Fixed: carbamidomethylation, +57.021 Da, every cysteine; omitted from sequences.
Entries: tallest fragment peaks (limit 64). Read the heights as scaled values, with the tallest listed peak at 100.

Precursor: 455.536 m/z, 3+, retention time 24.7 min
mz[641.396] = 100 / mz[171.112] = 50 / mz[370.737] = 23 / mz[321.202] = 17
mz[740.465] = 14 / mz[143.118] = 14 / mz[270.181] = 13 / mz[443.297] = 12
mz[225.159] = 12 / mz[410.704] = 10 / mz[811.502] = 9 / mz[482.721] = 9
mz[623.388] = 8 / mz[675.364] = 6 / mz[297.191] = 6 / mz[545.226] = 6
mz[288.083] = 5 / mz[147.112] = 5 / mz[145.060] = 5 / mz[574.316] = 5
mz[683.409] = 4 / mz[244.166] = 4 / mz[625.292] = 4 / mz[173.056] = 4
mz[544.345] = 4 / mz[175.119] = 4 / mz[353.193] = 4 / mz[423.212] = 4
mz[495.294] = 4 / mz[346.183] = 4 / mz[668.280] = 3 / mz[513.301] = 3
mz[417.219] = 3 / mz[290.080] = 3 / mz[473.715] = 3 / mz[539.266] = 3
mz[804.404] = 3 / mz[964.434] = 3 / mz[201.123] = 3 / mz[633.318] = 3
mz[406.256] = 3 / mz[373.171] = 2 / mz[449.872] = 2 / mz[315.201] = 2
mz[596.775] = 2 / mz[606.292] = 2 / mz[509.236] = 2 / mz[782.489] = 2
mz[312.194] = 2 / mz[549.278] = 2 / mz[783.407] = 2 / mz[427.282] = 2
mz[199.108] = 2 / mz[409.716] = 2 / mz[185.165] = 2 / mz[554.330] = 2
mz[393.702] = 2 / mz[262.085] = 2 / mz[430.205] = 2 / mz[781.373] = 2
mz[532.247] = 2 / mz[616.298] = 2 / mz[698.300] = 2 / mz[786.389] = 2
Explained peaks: 145.060 = a2 | 147.112 = y1 | 173.056 = b2 | 244.166 = y2 | 288.083 = b3 | 393.702 = y7-18^2 | 473.715 = y8-18^2 | 482.721 = y8^2 | 539.266 = y9^2 | 574.316 = y5 | 596.775 = y10^2 | 625.292 = y11^2 | 675.364 = y6 | 786.389 = y7-18 | 804.404 = y7 | 964.434 = y8
Top hit: N[Deamidated]GDICETSDKPK (0.90)
Modified residues: deamidation on N1 | Chemical formula: C54H89N15O24S | Monoisotopic mass: 1363.5926 Da | Bonds covered: 9 of 11 | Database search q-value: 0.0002 | Precursor neutral mass: 1363.586 Da

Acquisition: Source organism: Cricetulus griseus. Conditions of this sample: strain: CHO-K1 (monoclonal antibody producing); material: cells; medium: SFM-II; treatment: 37 °C (no shift). Proteolysis: trypsin. Fragmentation was carried out by HCD, with Orbitrap Eclipse as the instrument.